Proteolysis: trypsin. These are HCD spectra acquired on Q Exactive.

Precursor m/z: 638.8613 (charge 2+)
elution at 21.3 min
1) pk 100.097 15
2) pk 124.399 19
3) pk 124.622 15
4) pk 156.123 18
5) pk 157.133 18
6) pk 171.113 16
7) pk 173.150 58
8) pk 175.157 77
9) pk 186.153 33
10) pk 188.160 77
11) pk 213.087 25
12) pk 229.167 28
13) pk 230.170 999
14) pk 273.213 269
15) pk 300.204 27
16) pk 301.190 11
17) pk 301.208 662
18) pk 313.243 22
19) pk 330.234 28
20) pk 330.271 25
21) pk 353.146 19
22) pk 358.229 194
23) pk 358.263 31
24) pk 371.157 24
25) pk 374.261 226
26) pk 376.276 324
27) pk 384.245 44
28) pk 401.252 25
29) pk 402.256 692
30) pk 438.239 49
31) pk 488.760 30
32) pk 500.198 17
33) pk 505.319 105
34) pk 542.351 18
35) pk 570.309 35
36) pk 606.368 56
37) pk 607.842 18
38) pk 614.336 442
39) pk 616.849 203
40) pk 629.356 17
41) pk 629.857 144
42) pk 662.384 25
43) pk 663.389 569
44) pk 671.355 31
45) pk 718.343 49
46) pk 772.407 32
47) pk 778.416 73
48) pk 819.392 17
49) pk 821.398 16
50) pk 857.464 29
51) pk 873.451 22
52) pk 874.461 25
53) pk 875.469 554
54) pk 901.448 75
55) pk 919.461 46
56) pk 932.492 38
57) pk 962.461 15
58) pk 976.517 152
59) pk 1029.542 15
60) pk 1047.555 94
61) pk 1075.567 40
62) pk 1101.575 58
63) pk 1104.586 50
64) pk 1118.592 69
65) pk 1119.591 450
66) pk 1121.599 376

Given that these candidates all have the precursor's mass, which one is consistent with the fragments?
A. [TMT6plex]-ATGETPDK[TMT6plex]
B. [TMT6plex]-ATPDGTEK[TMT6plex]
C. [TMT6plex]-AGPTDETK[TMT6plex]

B
Counting the matched b and y ions gives 8 for A, 15 for B and 8 for C.

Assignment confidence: 99%
Fragment annotation: y1 = 376.276; y2 = 505.319; y3 = 606.368; y4 = 663.389; y5 = 778.416; y6 = 875.469; y6++ = 438.239; y7 = 976.517; y7++ = 488.760; b1 = 301.208; b2 = 402.256; b4 = 614.336; b5 = 671.355; b6 = 772.407; b7 = 901.448; y1-H2O = 358.263; y6-H2O = 857.464; b2-H2O = 384.245; a1 = 273.213; a2 = 374.261; a7 = 873.451; precursor-H2O++ = 629.857; int PD = 213.087; int TPDG = 371.157; int PDGTE = 500.198; tag ion = 230.170